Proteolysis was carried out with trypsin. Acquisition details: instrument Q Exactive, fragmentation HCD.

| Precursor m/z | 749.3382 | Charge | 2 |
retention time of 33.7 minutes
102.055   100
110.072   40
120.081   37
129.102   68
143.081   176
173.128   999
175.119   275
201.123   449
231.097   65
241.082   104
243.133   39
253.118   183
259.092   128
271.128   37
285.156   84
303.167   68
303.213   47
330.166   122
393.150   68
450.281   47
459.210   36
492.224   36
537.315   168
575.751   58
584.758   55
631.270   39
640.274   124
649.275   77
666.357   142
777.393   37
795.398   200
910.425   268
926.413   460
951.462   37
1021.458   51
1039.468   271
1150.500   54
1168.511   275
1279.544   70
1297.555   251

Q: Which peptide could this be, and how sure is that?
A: SLEEEDEESFKR [very strong]

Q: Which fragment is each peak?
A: immonium E = 102.055, immonium F = 120.081, a2 = 173.128, y1 = 175.119, b2 = 201.123, internal-EE-28 = 231.097, internal-EE-18 = 241.082, internal-LE = 243.133, internal-EE = 259.092, y2 = 303.213, b3 = 330.166, y3 = 450.281, b4 = 459.210, y4 = 537.315, y9-18^2 = 575.751, y9^2 = 584.758, y10-18^2 = 640.274, y10^2 = 649.275, y5 = 666.357, y6-18 = 777.393, y6 = 795.398, y7 = 910.425, y8-18 = 1021.458, y8 = 1039.468, y9-18 = 1150.500, y9 = 1168.511, y10-18 = 1279.544, y10 = 1297.555